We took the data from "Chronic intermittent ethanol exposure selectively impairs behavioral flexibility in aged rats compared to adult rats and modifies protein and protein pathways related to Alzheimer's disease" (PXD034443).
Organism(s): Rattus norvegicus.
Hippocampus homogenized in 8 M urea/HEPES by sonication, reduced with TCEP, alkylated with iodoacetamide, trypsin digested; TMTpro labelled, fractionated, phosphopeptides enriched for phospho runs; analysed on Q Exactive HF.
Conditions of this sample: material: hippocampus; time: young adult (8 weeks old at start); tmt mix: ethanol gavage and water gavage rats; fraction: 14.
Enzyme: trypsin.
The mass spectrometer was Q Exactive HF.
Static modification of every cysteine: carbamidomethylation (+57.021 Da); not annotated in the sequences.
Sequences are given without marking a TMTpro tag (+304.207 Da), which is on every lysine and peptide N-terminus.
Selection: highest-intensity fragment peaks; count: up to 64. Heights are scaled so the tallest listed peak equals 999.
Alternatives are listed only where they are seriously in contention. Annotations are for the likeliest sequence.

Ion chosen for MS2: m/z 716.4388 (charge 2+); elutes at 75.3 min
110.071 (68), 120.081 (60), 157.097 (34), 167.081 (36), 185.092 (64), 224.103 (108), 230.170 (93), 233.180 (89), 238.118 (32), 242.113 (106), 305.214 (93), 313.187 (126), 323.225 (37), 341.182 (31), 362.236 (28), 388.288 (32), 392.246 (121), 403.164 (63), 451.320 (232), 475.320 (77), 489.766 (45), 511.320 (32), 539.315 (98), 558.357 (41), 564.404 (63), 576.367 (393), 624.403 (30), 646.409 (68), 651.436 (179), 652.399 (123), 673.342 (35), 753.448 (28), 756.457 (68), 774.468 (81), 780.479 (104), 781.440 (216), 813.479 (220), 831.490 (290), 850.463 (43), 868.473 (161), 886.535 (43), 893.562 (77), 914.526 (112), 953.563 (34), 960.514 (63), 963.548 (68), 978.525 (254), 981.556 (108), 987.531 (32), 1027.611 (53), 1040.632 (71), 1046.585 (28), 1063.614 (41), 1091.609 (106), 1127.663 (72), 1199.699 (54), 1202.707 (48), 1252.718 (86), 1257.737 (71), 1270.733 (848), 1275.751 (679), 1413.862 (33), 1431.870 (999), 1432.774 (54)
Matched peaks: y(1) (451.320); y(2) (564.404); y(3) (651.436); y(4) (780.479); y(5) (893.562); y(6) (1040.632); b(1) (392.246); b(2) (539.315); b(3) (652.399); b(4) (781.440); b(5) (868.473); b(6) (981.556); b(5)-18 (850.463); b(6)-18 (963.548); a(2) (511.320); a(3) (624.403); a(4) (753.448); a(6) (953.563); precursor (1431.870); F immonium (120.081); tag ion (305.214)
Proposed peptides:
- SFLESLK (confidence 99%)
Precursor mass error: +0.0 ppm
Bonds covered: 6 of 6
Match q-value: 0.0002
Precursor neutral mass: 1430.863 Da
Order taken from the database: none